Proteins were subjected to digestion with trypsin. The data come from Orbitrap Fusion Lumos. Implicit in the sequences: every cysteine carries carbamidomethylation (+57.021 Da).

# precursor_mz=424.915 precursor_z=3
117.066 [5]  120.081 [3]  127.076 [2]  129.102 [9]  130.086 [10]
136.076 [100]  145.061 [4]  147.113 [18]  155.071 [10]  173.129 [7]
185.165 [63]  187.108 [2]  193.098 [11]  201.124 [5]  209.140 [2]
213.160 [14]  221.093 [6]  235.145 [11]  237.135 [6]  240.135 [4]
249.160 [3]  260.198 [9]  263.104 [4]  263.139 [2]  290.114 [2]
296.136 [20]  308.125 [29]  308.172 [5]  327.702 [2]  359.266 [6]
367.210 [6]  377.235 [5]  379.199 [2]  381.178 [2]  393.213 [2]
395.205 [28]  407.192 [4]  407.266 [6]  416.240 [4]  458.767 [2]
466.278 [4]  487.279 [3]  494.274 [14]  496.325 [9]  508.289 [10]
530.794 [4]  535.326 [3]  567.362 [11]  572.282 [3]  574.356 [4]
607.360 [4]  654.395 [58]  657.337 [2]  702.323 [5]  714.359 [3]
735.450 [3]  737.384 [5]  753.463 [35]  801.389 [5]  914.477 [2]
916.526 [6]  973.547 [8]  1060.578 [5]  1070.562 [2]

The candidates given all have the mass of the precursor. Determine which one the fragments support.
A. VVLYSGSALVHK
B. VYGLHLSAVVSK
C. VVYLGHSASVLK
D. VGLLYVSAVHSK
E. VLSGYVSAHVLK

Candidate E, VLSGYVSAHVLK. b and y ions matched to peaks: 5 for A, 2 for B, 4 for C, 1 for D and 17 for E.

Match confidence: almost certain
What each peak is:
y1 147.113
y2 260.198
y3 359.266
y4 496.325
y5 567.362
y6 654.395
y6++ 327.702
y7 753.463
y7++ 377.235
y8 916.526
y8++ 458.767
y9 973.547
y9++ 487.279
y10 1060.578
y10++ 530.794
b2 213.160
b9 914.477
y1-H2O 129.102
y1-NH3 130.086
y7-H2O 735.450
a2 185.165
int(SG-CO) 117.066
int(SG) 145.061
int(LS-CO) 173.129
int(VS) 187.108
int(GY-CO) 193.098
int(LS) 201.124
int(HV-CO) 209.140
int(GY) 221.093
int(YV-CO) 235.145
int(HV) 237.135
int(YV) 263.139
int(SGY-H2O) 290.114
int(SAH) 296.136
int(SGY) 308.125
int(AHV) 308.172
int(VSAH) 395.205
int(SGYV) 407.192
imm Y 136.076